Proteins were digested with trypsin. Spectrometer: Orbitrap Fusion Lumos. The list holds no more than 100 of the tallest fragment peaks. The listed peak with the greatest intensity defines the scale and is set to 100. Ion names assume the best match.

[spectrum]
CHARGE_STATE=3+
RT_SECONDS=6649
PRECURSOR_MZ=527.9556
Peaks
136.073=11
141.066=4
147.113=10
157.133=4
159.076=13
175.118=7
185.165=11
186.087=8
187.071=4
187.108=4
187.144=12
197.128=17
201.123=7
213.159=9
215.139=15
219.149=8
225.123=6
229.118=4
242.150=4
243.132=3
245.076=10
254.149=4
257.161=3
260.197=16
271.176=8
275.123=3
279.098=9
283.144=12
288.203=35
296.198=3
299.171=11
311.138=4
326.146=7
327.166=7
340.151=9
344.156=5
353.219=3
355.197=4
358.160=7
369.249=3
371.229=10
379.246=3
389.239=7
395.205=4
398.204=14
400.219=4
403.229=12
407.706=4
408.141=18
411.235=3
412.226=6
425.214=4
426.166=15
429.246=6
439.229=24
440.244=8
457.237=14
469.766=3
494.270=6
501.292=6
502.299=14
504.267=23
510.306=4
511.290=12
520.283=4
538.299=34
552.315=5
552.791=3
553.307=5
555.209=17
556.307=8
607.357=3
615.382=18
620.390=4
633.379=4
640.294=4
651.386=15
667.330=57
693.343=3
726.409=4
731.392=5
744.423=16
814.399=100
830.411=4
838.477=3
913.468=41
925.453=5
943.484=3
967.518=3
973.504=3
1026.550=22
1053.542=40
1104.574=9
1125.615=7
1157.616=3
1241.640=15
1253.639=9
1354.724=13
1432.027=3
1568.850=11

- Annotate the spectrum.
  667.330  y5
504.267  y4
260.197  y2
159.076  b2
136.073  imm Y
371.229  y3-H2O
147.113  y1
440.244  y7++
389.239  y3
326.146  b5-H2O
344.156  b5
141.066  b2-H2O

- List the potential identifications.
  1. GTGGAFVLVLYDELK (almost certain)
Further peaks fit a co-eluting peptide: ELDAITILHHELEALHQK (4+), giving b2 243.132, b3 358.160, y7 838.477, y8 967.518, y9 1104.574, y10 1241.640, y11 1354.724, y13 1568.850